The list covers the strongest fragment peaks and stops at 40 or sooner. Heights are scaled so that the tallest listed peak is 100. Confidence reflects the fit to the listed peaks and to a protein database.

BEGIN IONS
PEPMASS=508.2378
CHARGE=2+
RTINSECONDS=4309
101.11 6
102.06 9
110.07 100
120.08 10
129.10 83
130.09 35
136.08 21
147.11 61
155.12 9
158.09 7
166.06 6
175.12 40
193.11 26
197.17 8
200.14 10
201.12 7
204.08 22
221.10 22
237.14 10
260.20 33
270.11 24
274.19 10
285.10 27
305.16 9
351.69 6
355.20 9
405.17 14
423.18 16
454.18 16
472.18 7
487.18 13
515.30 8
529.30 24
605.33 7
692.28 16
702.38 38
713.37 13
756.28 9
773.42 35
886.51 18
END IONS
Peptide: HM(ox)W(ox)PGDIK, highly likely
Modified residues: oxidation on M2 and oxidation on W3; Formula: C45H66N12O13S; Error: +1.7 ppm; Share of listed intensity explained: 58%; Cleavages seen: 4 of 7; Measured neutral mass: 1014.461 Da; Residues whose order the peaks leave open: H1-M2, P4-D6
Peak annotations: 147.11 is y1+, 260.20 is y2+, 529.30 is y5+, 285.10 is b2+, 487.18 is b3+, 756.28 is b6+, 129.10 is y1-H2O+, 130.09 is y1-NH3+, 713.37 is y6-H2O+, 221.10 is b2-CH4SO+, 423.18 is b3-CH4SO+, 692.28 is b6-CH4SO+, 270.11 is int(PGD), 472.18 is int(W(ox)PGD), 101.11 is immonium K, 110.07 is immonium H

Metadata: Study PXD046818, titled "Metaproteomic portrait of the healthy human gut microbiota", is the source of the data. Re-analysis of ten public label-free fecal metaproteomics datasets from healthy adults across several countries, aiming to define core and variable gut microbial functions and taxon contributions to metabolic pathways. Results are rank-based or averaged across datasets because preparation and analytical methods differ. Digestion of the proteins employed trypsin. Acquisition details: instrument orbitrap, fragmentation HCD.